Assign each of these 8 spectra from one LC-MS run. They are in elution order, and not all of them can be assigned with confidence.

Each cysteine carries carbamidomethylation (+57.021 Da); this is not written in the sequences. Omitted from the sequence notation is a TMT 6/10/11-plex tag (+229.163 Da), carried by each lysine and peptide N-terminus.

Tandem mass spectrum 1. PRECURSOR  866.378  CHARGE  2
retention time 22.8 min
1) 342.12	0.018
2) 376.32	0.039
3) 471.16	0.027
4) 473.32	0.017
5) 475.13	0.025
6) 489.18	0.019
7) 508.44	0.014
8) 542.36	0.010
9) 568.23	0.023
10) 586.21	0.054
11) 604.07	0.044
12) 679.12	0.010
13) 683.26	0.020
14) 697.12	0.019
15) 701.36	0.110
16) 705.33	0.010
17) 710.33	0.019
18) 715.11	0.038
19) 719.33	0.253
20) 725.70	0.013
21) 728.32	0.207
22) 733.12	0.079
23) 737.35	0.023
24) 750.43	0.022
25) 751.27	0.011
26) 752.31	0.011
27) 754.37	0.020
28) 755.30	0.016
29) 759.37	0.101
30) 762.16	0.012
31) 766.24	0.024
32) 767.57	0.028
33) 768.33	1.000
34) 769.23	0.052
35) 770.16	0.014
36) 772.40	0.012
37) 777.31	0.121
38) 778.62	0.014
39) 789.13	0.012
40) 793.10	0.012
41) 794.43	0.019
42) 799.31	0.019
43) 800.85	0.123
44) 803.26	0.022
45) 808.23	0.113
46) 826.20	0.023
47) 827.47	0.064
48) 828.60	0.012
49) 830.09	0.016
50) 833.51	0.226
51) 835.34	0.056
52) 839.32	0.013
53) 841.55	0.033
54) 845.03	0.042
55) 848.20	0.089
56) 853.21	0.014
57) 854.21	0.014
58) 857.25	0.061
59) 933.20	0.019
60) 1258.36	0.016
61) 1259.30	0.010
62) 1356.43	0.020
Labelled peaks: 376.32 (y1 +K), 475.13 (y2 +V), 604.07 (y3 +E), 701.36 (y4 +P), 586.21 (y3-H2O), 766.24 (b5-H3PO4), 933.20 (b6-H3PO4), 1258.36 (b9-H3PO4), 857.25 (precursor-H2O 2+)
Top candidate: SRS[+79.9663]GS[+79.9663]S[+79.9663]PEVK - 80%; S[+79.9663]RSGS[+79.9663]S[+79.9663]PEVK - 5%
The fragments leave the site open.

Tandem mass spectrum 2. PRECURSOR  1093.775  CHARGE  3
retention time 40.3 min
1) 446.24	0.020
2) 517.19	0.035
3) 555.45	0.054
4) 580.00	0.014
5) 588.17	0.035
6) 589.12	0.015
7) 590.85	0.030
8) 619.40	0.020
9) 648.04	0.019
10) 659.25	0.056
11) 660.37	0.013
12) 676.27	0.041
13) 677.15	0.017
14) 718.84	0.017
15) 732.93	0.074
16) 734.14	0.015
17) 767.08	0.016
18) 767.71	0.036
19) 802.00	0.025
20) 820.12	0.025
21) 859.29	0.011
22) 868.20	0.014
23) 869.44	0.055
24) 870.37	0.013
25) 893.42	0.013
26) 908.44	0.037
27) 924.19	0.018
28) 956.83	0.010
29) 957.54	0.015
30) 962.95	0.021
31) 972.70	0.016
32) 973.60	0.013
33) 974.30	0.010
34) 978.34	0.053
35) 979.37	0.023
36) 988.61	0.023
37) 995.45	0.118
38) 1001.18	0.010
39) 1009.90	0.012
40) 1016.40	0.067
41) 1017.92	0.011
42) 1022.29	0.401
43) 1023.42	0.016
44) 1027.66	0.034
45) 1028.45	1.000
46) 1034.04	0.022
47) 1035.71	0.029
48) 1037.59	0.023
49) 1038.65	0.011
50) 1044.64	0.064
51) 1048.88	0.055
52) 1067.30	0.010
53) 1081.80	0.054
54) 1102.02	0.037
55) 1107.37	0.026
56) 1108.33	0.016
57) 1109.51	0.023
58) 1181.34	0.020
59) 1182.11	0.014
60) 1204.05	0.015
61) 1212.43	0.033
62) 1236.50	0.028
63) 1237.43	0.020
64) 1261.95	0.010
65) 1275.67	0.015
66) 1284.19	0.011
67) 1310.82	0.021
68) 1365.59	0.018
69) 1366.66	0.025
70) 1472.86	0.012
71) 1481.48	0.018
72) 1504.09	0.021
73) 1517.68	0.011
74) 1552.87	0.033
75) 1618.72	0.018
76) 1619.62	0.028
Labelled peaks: 588.17 (b4), 659.25 (b5 +A), 1109.51 (b9), 590.85 (b10 2+ +A), 619.40 (b11 2+ +G), 676.27 (b13 2+ +GG), 732.93 (b14 2+ +L), 1022.29 (b18 2+), 1212.43 (y24-H3PO4 2+), 908.44 (b17-H3PO4 2+), 1037.59 (b19-H3PO4 2+), 1102.02 (b20-H3PO4 2+), 589.12 (b4 isotope), 660.37 (b5 isotope)
Top candidate: SEAAAPHTDAGGGLS[+79.9663]S[+79.9663]DEEEGTSSQAEAAR via the M+2 peak - 60%; SEAAAPHTDAGGGLSSDEEEGTS[+79.9663]S[+79.9663]Q[+0.9840]AEAAR via the M+1 peak - 5%

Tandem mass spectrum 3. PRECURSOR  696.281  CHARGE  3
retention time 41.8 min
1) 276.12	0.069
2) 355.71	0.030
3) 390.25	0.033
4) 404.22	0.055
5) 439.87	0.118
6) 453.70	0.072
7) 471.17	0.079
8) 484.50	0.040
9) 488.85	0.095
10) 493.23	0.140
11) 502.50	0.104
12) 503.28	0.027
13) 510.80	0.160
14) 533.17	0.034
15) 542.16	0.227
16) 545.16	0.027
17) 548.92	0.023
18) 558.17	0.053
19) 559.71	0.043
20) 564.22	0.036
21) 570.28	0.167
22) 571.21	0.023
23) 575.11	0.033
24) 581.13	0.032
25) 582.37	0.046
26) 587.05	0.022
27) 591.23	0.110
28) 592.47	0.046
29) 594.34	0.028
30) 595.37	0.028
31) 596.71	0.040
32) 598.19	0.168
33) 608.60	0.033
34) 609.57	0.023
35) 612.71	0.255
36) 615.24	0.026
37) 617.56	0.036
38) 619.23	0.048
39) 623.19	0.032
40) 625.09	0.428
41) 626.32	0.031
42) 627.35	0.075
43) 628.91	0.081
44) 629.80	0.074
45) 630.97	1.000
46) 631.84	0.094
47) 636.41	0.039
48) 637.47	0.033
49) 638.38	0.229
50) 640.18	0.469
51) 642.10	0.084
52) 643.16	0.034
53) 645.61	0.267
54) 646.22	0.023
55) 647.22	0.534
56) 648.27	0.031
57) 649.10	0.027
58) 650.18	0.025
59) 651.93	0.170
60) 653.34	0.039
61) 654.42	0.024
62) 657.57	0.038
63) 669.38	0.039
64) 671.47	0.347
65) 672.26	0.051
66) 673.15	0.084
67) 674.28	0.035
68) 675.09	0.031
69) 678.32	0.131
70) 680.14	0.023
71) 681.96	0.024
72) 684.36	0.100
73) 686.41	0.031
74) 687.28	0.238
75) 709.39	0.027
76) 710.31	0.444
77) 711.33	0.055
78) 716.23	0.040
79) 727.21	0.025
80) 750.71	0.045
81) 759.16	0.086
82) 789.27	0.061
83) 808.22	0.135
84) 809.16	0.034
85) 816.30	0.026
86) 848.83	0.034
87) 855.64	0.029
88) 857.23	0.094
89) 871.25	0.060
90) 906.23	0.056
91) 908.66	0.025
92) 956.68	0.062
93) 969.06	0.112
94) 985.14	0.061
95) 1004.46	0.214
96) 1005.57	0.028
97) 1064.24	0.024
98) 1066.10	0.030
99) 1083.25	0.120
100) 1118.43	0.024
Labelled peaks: 276.12 (y2 +TR), 558.17 (y4 +S[+79.9663]D), 673.15 (y5 +D), 969.06 (y7 +S[+79.9663]E), 1083.25 (y8 +N), 542.16 (y8 2+), 640.18 (y10 2+ +PV), 759.16 (y12 2+ +GT[+79.9663]), 471.17 (b2 +QI), 570.28 (b3 +V), 627.35 (b4 +G), 1004.46 (b7 +T[+79.9663]PV), 1118.43 (b8 +N), 575.11 (y5-H3PO4), 493.23 (y8-H3PO4 2+), 591.23 (y10-H3PO4 2+), 510.80 (b8-H3PO4 2+), 857.23 (b13-H3PO4 2+), 710.31 (y12-H3PO4 2+ or b5-H3PO4), 571.21 (b3 isotope), 674.28 (y5 isotope), 1005.57 (b7 isotope)
Top candidate: QIVGT[+79.9663]PVNS[+79.9663]EDS[+79.9663]DTR - 98%
Explained intensity: 30%
Backbone bonds with an ion: 9 of 14
Order not shown by the fragments: Q1-I2, P6-V7, S9-E10, S12-D13, T14-R15

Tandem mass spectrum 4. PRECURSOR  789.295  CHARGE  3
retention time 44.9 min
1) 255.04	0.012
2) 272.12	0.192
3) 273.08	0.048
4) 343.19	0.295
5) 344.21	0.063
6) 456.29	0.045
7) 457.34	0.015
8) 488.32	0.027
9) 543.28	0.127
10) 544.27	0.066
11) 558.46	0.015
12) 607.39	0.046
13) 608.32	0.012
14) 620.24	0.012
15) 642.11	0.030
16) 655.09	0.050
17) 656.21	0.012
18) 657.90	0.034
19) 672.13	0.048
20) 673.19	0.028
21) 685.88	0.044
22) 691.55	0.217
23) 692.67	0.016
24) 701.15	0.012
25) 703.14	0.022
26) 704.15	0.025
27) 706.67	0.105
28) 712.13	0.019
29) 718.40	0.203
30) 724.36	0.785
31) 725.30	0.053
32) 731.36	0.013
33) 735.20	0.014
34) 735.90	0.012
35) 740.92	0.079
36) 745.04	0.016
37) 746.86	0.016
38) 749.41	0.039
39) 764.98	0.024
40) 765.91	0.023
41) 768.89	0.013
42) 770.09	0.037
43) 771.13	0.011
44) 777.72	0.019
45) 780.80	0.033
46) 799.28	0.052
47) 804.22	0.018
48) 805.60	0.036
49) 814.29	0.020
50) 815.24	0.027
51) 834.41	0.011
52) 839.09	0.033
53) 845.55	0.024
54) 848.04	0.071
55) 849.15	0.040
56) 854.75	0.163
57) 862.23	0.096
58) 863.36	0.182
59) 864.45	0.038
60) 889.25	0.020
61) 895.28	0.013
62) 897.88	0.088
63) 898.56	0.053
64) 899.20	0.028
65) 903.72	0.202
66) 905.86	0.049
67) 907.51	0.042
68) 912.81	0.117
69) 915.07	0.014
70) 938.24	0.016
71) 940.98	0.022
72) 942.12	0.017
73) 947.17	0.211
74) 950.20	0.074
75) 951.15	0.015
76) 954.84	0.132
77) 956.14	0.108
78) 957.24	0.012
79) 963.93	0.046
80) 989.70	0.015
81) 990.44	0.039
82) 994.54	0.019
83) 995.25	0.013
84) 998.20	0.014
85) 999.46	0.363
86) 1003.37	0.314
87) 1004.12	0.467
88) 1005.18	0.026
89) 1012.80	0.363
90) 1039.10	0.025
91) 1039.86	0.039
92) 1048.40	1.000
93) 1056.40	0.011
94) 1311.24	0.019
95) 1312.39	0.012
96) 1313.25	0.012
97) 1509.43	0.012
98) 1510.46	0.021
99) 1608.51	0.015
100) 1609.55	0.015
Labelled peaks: 272.12 (y2 +PR), 343.19 (y3 +A), 456.29 (y4 +L), 543.28 (y5 +S), 672.13 (y6 +E), 749.41 (b4), 862.23 (b5 +I), 956.14 (b13 2+), 1012.80 (b14 2+ +L), 889.25 (y15-H3PO4 2+), 607.39 (b8-H3PO4 2+), 1510.46 (b10-NH3), 863.36 (b12-H3PO4 2+), 1003.37 (b14-H2O 2+), 903.72 (b12-H2O 2+ or b12-NH3 2+), 947.17 (b13-H2O 2+ or b13-NH3 2+), 457.34 (y4 isotope)
Top candidate: M[+15.9949]NEEIS[+79.9663]S[+79.9663]DSES[+79.9663]ESLAPR - 50%; M[+15.9949]NEEIS[+79.9663]S[+79.9663]DS[+79.9663]ESESLAPR - 40%
The fragments leave the site open.

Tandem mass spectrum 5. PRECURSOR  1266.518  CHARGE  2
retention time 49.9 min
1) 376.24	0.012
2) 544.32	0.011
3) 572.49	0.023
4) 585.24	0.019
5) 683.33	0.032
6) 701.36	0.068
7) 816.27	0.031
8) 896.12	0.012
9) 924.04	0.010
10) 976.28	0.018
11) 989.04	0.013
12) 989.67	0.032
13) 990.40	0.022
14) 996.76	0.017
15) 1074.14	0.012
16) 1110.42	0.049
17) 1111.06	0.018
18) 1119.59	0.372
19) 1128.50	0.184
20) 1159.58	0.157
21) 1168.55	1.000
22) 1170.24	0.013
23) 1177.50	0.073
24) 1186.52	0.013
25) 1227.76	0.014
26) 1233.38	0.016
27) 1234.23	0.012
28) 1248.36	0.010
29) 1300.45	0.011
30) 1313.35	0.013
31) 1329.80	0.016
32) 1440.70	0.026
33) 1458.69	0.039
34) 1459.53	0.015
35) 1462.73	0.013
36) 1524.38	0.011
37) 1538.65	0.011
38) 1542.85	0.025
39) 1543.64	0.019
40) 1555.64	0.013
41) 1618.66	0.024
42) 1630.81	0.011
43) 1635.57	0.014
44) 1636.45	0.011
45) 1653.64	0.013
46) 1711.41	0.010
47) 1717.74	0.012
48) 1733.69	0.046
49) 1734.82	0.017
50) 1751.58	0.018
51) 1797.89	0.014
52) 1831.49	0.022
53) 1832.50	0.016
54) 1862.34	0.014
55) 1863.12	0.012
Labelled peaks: 376.24 (y1 +K), 572.49 (y3 +PV), 701.36 (y4 +E), 816.27 (y5 +D), 1458.69 (y10), 1831.49 (b14), 683.33 (y4-H2O), 1440.70 (y10-H2O), 976.28 (b8-H3PO4), 1618.66 (b13-H3PO4), 1733.69 (b14-H3PO4), 1459.53 (y10 isotope), 1734.82 (b14-H3PO4 isotope), 1832.50 (b14 isotope)
Top candidate: GS[+79.9663]GGS[+79.9663]S[+79.9663]GDELREDDEPVK - 85%
Explained intensity: 14%
Backbone bonds with an ion: 5 of 17
Order not shown by the fragments: G1-D8, E9-D13, P16-V17

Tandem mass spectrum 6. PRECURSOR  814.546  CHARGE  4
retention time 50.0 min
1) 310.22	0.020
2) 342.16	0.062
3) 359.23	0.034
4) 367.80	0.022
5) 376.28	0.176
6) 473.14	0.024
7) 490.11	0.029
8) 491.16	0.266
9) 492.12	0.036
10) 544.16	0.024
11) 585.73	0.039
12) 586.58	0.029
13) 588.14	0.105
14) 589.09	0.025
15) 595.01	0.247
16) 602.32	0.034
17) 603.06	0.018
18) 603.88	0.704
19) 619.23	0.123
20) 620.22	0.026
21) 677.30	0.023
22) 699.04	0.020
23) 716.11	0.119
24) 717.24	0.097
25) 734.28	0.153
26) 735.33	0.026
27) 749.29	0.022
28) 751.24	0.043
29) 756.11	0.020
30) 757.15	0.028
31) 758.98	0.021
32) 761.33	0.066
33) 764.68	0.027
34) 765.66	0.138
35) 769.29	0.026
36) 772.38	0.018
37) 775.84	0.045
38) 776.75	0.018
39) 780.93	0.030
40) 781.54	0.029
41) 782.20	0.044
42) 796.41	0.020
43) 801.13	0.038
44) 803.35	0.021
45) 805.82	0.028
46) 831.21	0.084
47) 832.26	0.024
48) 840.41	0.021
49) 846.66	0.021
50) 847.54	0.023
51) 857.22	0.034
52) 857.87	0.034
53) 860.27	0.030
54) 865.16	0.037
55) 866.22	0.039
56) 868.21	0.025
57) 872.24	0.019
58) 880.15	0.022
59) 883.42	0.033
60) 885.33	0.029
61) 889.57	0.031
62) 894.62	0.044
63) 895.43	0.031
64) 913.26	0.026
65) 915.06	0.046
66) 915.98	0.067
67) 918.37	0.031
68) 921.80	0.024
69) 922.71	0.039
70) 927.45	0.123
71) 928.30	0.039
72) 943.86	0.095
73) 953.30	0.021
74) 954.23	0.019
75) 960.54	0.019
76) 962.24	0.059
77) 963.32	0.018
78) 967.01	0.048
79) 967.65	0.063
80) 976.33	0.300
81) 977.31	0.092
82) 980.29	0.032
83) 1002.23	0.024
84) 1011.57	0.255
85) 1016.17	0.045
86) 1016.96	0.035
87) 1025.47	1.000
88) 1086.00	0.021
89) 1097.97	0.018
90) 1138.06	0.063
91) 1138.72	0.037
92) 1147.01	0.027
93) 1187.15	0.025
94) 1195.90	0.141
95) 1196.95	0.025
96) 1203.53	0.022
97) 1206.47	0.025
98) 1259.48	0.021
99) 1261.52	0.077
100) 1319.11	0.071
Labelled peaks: 376.28 (y1 +K), 491.16 (y2 +D), 619.23 (y3 +Q), 734.28 (y4 +D), 980.29 (y6 +DM), 1206.47 (y8 +PE), 603.88 (y8 2+), 769.29 (b5), 868.21 (b6 +V), 943.86 (b14 2+), 1025.47 (b15 2+ +Y), 1195.90 (b18 2+ +PED), 866.22 (b13-H3PO4 2+), 894.62 (b14-H3PO4 2+), 976.33 (b15-H3PO4 2+), 1147.01 (b18-H3PO4 2+), 492.12 (y2 isotope), 620.22 (y3 isotope), 735.33 (y4 isotope)
Top candidate: GHDDDVS[+79.9663]S[+79.9663]TS[+79.9663]EDDGYPEDMDQDK - 55%; GHDDDVS[+79.9663]ST[+79.9663]S[+79.9663]EDDGYPEDMDQDK - 15%; GHDDDVSS[+79.9663]T[+79.9663]S[+79.9663]EDDGYPEDMDQDK - 15%; GHDDDVS[+79.9663]S[+79.9663]T[+79.9663]SEDDGYPEDMDQDK - 10%
The fragments leave the site open.

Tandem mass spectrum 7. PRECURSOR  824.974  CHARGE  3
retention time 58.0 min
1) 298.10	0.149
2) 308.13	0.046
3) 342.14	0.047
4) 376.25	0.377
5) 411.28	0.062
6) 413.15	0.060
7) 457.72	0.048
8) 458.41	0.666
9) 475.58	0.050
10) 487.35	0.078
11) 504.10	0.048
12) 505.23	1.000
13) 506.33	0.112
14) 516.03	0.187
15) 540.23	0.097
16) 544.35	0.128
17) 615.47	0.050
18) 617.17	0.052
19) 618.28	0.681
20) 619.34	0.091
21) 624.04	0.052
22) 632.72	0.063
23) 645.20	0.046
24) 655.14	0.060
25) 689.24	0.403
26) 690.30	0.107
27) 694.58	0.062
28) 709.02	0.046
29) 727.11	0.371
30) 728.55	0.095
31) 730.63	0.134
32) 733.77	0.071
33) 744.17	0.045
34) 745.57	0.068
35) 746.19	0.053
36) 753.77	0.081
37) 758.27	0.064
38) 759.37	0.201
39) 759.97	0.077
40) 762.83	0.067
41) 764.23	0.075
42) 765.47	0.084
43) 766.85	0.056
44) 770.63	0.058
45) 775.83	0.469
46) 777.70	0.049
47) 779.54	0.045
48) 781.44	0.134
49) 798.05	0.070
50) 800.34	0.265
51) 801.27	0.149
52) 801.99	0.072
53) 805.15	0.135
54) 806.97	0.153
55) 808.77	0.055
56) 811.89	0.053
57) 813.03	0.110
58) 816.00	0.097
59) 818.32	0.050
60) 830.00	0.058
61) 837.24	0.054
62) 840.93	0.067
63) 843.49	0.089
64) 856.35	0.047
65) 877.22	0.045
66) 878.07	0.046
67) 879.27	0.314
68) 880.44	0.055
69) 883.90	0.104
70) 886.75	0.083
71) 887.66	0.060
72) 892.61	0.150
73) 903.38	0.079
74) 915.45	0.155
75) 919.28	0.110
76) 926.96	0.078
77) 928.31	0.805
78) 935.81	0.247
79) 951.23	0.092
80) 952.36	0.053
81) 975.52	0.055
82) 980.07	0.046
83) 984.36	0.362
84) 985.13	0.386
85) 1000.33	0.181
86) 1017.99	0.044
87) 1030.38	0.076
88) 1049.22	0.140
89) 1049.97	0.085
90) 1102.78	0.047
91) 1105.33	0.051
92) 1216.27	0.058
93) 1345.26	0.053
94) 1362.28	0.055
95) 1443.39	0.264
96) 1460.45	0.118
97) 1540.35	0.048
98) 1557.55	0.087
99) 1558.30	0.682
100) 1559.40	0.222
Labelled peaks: 376.25 (y1 +K), 505.23 (y2 +E), 618.28 (y3 +L), 689.24 (y4 +A), 818.32 (y5 +E), 915.45 (y6 +P), 458.41 (y6 2+), 1030.38 (y7 +D), 728.55 (y10 2+ +S[+79.9663]EE), 816.00 (b4), 1443.39 (b9), 1558.30 (b10 +D), 892.61 (b12 2+ +PE), 928.31 (b13 2+ +A), 985.13 (b14 2+ +L), 1049.22 (b15 2+ +E), 800.34 (y5-H2O), 798.05 (b4-H2O), 805.15 (b5-H3PO4), 1216.27 (b8-H3PO4), 1345.26 (b9-H3PO4), 1540.35 (b10-H2O), 730.63 (b10-H3PO4 2+), 770.63 (b10-H2O 2+), 883.90 (b12-H2O 2+), 879.27 (b13-H3PO4 2+), 919.28 (b13-H2O 2+), 935.81 (b14-H3PO4 2+), 1000.33 (b15-H3PO4 2+), 506.33 (y2 isotope), 619.34 (y3 isotope), 690.30 (y4 isotope), 801.27 (y5-H2O isotope), 1559.40 (b10 isotope)
Top candidate: T[+79.9663]AS[+79.9663]S[+79.9663]SDS[+79.9663]EEDPEALEK - 30%; TAS[+79.9663]S[+79.9663]S[+79.9663]DS[+79.9663]EEDPEALEK - 30%; T[+79.9663]AS[+79.9663]SS[+79.9663]DS[+79.9663]EEDPEALEK - 20%; T[+79.9663]ASS[+79.9663]S[+79.9663]DS[+79.9663]EEDPEALEK - 15%
The fragments leave the site open.

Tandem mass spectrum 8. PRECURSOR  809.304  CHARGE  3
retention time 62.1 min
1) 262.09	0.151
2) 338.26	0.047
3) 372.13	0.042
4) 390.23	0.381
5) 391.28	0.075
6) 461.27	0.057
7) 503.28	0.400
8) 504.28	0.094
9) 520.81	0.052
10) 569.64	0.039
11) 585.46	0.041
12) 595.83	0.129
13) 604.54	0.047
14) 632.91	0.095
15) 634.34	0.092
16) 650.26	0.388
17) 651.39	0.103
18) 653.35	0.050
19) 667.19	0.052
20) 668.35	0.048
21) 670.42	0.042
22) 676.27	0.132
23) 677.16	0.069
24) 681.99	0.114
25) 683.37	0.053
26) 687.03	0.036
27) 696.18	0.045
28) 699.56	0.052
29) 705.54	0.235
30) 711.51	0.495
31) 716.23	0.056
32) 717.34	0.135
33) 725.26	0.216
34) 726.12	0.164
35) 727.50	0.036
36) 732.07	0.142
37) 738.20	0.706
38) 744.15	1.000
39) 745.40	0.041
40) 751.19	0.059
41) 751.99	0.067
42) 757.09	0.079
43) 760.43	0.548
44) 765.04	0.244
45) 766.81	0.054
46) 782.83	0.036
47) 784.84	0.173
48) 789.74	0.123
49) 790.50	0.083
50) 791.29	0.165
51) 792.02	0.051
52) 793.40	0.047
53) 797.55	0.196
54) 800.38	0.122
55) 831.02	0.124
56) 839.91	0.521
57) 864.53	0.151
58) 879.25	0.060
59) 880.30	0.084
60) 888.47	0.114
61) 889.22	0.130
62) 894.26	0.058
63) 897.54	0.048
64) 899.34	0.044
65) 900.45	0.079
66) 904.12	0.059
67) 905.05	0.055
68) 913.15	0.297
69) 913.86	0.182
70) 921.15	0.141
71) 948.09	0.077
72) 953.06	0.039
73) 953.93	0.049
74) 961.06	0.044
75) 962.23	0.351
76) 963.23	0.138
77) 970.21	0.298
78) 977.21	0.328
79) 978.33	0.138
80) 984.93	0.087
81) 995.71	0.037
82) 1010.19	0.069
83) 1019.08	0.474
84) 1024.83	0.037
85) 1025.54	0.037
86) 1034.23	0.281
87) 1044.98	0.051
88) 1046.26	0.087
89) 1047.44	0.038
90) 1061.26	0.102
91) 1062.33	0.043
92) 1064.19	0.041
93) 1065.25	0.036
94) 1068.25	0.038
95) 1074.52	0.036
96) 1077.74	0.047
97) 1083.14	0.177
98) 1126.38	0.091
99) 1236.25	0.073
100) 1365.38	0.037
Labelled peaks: 262.09 (y2 +SR), 390.23 (y3 +Q), 503.28 (y4 +L), 650.26 (y5 +F), 1061.26 (y8 +S[+79.9663]DE), 595.83 (y9 2+ +E), 653.35 (y10 2+ +D), 681.99 (y11 2+ +G), 725.26 (y12 2+ +S), 789.74 (y13 2+ +E), 791.29 (b4), 977.21 (b6 +GE), 1365.38 (b10), 683.37 (b10 2+), 766.81 (b11 2+ +S[+79.9663]), 889.22 (b13 2+ +DE), 962.23 (b14 2+ +F), 1019.08 (b15 2+ +L), 1083.14 (b16 2+ +Q), 1126.38 (b17 2+ +S), 372.13 (y3-H2O), 632.91 (y11-H3PO4 2+), 676.27 (y12-H3PO4 2+), 879.25 (b6-H3PO4), 1046.26 (b7-H2O), 634.34 (b10-H3PO4 2+), 839.91 (b13-H3PO4 2+), 913.15 (b14-H3PO4 2+), 391.28 (y3 isotope), 504.28 (y4 isotope), 651.39 (y5 isotope), 978.33 (b6 isotope), 1047.44 (b7-H2O isotope), 1062.33 (y8 isotope)
Top candidate: INS[+79.9663]S[+79.9663]GESGDES[+79.9663]DEFLQSR - 80%; INS[+79.9663]SGES[+79.9663]GDES[+79.9663]DEFLQSR - 10%; INSS[+79.9663]GES[+79.9663]GDES[+79.9663]DEFLQSR - 5%
The fragments leave the site open.

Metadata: The sample originates from Homo sapiens. Sample details: strain: HEK293T; material: cells; extract: phosphopeptide enrichment (Fe-NTA); fraction: 1. Proteins were digested with trypsin. Fragmentation by CID; spectra measured on Orbitrap Fusion Lumos. Fragment masses are of low resolution, good to about 0.5 m/z.